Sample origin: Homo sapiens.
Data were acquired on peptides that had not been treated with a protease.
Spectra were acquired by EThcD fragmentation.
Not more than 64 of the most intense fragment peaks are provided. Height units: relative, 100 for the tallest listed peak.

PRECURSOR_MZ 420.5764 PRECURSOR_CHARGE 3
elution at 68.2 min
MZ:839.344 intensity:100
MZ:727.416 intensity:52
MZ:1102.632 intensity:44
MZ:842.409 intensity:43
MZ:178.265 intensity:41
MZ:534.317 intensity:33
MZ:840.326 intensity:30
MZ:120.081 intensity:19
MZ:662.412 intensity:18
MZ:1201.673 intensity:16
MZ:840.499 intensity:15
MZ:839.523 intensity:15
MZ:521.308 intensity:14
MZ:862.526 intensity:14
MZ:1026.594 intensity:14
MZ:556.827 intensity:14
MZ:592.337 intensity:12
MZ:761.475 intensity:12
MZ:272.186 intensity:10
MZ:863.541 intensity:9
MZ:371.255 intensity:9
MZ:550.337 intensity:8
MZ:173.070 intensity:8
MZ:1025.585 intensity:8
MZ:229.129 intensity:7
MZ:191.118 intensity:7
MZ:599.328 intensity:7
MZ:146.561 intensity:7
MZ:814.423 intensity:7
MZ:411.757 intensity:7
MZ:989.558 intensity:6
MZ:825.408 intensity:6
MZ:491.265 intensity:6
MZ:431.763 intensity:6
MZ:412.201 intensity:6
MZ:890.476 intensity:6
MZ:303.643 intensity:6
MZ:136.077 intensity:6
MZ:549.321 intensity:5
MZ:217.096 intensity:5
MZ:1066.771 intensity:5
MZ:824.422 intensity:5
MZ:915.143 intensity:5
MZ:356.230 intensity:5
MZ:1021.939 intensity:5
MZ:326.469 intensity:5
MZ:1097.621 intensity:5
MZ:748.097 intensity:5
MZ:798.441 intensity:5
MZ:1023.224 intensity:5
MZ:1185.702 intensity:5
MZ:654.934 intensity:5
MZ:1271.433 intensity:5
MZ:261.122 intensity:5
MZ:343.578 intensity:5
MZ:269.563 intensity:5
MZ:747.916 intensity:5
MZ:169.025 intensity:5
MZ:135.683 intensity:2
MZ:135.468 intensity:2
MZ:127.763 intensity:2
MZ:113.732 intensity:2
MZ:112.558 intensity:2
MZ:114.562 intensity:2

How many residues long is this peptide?
Length: 10 residues.

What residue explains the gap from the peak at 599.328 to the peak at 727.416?
The step is 128.088; lysine (K) has residue mass 128.095 and matches it.

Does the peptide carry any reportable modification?
None.

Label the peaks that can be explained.
550.34 → y4
521.31 → y8++
556.83 → y9++
272.19 → z2
371.26 → z3
534.32 → z4
662.41 → z5
761.48 → z6
862.53 → z7
431.76 → z7++
1025.59 → z8
599.33 → c5
727.42 → c6
890.48 → c7
989.56 → c8
1102.63 → c9
863.54 → z7+H
1026.59 → z8+H
191.12 → a2
120.08 → immonium F
136.08 → immonium Y

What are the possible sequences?
FAYTVKYVLR, probability 0.99

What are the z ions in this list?
z2, z3, z4, z5, z6, z7 and z8.

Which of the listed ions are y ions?
y4, y8 and y9.

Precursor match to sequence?
The calculated m/z comes out at 420.5764, for an error of 0.0 ppm.

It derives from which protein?
Ubiquitin-conjugating enzyme E2 J2 (UBE2J2, Q8N2K1), residues 245 to 254.